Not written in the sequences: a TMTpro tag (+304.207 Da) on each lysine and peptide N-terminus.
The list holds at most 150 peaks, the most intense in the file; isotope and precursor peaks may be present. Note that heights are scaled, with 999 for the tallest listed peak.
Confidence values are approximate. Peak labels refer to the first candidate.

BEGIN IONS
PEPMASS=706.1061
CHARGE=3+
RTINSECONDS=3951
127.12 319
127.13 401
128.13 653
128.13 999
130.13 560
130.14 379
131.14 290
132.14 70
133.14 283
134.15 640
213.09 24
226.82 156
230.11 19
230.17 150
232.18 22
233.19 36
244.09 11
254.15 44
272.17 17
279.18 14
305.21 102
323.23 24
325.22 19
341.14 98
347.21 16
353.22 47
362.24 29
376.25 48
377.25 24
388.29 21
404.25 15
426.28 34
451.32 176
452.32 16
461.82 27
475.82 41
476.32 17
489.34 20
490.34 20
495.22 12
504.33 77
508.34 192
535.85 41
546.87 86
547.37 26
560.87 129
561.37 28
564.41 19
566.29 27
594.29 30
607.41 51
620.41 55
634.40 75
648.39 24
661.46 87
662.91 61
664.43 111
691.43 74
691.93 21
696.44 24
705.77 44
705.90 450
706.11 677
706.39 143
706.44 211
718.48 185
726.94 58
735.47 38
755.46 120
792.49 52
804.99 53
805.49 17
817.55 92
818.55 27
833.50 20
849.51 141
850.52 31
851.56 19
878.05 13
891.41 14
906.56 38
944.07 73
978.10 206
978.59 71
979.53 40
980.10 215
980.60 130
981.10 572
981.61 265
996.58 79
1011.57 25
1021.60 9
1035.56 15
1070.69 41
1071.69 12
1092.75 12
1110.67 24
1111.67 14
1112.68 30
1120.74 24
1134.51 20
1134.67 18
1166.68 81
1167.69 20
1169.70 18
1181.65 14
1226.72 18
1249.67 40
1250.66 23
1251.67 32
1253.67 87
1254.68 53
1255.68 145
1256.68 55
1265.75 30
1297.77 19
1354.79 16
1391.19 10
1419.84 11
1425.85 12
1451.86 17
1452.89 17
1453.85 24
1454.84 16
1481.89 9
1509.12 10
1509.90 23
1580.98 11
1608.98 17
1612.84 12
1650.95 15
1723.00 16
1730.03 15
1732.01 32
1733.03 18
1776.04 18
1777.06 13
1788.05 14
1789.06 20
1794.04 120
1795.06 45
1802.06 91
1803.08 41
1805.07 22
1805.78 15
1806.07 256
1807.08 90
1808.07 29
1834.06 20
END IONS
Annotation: y1 +K at 451.32, y2 +G at 508.34, y3 +V at 607.41, y4 +G at 664.43, y5 +A at 735.47, y6 +G at 792.49, y7 +G at 849.51, y8 +F at 996.58, y10 +GL at 1166.68, y11 +V at 1265.75, y13²⁺ +GK at 878.05, b1 +G at 362.24, b3 +GK at 851.56, b3²⁺ at 426.28, b4²⁺ +V at 475.82, b5²⁺ +G at 504.33, b6 +L at 1120.74, b6²⁺ at 560.87, b7²⁺ +F at 634.40, b8²⁺ +G at 662.91, b9²⁺ +G at 691.43, b10 +A at 1452.89, b10²⁺ at 726.94, b11 +G at 1509.90, b11²⁺ at 755.46, b12 +V at 1608.98, b12²⁺ at 804.99, b13²⁺ +G at 833.50, a12 at 1580.98, precursor³⁺ at 706.11, tag ion at 305.21, reporter ion at 127.12, reporter ion at 127.13, reporter ion at 128.13, reporter ion at 128.13, reporter ion at 130.13, reporter ion at 130.14, reporter ion at 131.14, reporter ion at 132.14, reporter ion at 133.14, reporter ion at 134.15, y1 iso1 at 452.32, b4²⁺ iso1 at 476.32, b6²⁺ iso1 at 561.37, b9²⁺ iso1 at 691.93, precursor³⁺ iso1 at 706.44, b12²⁺ iso1 at 805.49, y7 iso1 at 850.52, y10 iso1 at 1167.69
Assignment: GGKVGLFGGAGVGK [0.99]
Theoretical neutral mass: 2115.2986 Da
Precursor mass error: -1.0 ppm
Cleavages seen: 12 of 13
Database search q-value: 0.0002
Order not fixed by the main ion series: G2-K3

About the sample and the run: The peptides come from proteins digested with trypsin. The peptides were measured on Orbitrap Fusion Lumos.